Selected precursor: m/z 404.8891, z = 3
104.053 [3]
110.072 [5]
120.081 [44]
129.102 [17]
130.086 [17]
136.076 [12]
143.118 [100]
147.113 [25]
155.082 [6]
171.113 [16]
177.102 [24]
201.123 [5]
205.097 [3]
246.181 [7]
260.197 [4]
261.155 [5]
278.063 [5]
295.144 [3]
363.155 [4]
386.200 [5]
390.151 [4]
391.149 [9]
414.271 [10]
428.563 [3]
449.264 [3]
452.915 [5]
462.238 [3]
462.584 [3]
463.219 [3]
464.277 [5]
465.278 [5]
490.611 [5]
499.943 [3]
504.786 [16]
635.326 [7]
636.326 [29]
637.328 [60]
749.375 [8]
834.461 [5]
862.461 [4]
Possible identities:
1. GFFRQYPGIK - very high, 99%
Mods: none | Precursor mass error: +0.3 ppm | Share of listed intensity explained: 40% | Bond coverage: 5 of 9 | Source protein: Voltage-dependent calcium channel subunit alpha-2/delta-3 (Cacna2d3, Q9Z1L5) | Observed mass: 1211.645 Da
Matched peaks:
104.053 [3] <unknown>
110.072 [5] <unknown>
120.081 [44] <imm. F>
129.102 [17] <y1-H2O>
130.086 [17] <y1-NH3>
136.076 [12] <imm. Y>
143.118 [100] <unknown>
147.113 [25] <y1>
155.082 [6] <unknown>
171.113 [16] <unknown>
177.102 [24] <a2>
201.123 [5] <unknown>
205.097 [3] <b2>
246.181 [7] <unknown>
260.197 [4] <y2>
261.155 [5] <unknown>
278.063 [5] <unknown>
295.144 [3] <unknown>
363.155 [4] <unknown>
386.200 [5] <unknown>
390.151 [4] <unknown>
391.149 [9] <unknown>
414.271 [10] <y4>
428.563 [3] <unknown>
449.264 [3] <unknown>
452.915 [5] <unknown>
462.238 [3] <unknown>
462.584 [3] <unknown>
463.219 [3] <unknown>
464.277 [5] <unknown>
465.278 [5] <unknown>
490.611 [5] <unknown>
499.943 [3] <unknown>
504.786 [16] <y8++>
635.326 [7] <unknown>
636.326 [29] <b5>
637.328 [60] <unknown>
749.375 [8] <unknown>
834.461 [5] <unknown>
862.461 [4] <unknown>

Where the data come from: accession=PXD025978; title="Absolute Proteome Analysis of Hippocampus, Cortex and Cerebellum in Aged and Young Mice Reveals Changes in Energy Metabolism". The analysed material came from Mus musculus. The sample: strain: C57BL/10J; extract: SDS lysate, MED FASP LysC and trypsin digest. For digestion, trypsin was used. Run on Q Exactive HF, fragmented with HCD.